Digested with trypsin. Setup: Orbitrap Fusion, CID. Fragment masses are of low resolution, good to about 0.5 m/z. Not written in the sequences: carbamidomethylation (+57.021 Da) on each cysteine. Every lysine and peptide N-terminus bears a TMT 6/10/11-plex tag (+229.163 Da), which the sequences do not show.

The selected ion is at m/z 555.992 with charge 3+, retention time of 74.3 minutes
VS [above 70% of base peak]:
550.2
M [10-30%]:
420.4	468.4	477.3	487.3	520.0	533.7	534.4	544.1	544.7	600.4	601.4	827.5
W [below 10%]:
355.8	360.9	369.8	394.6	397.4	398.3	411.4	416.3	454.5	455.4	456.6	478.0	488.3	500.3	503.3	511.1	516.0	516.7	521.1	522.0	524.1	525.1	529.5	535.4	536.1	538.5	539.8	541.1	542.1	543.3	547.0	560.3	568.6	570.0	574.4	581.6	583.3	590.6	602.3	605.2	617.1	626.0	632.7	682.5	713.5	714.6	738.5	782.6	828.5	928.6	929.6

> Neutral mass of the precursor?
The m/z less the proton mass (1.00728), all multiplied by 3, is 1664.954 Da.

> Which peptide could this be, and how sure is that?
QAATHTNIIALQR
Reliability: firm, 99%
Other contenders: n/a

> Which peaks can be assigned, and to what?
416.3 -> y3, 487.3 -> y4, 600.4 -> y5, 713.5 -> y6, 827.5 -> y7, 928.6 -> y8, 500.3 -> b3, 738.5 -> b5, 369.8 -> b5++, 420.4 -> b6++, 477.3 -> b7++, 682.5 -> b11++, 468.4 -> b7-H2O++, 533.7 -> b8++ or y9++, 550.2 -> precursor-H2O+++, 488.3 -> y4 isotope, 714.6 -> y6 isotope, 828.5 -> y7 isotope, 929.6 -> y8 isotope

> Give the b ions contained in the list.
b3, b5, b6, b7 and b11.

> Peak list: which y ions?
y3, y4, y5, y6, y7 and y8.

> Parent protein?
Very large A-kinase anchor protein (CRYBG3, Q68DQ2), residues 486 to 498.

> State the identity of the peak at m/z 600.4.
Ion: y5. m/z: 600.4. Corresponds to the last 5 residues (IALQR), charge 1+.